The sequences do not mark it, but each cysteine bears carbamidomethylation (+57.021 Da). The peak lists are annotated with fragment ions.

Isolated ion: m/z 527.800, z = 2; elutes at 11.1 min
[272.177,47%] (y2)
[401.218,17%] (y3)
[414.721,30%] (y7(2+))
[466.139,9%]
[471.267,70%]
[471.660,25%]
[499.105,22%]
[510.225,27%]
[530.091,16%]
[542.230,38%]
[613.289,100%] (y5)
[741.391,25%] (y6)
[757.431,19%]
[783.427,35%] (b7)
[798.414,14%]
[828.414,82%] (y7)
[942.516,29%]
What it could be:
* ILSKPDEPR (99%)
Elemental formula: C46H79N13O15 | Monoisotopic mass: 1053.5819 Da | Intensity explained: 56% | Protein match: Prohibitin (CHLRE_12g519350v5, A8J633) | Residues: 102-110 | Protein's organism: Chlamydomonas reinhardtii | Observed mass: 1053.585 Da | Residues the ladder does not order: P5-D6, P8-R9

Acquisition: The origin of the sample is Chlamydomonas reinhardtii. Sample details: material: purified mitochondria; extract: immunoprecipitation eluate. Digested with trypsin. The measurements were made on Q Exactive.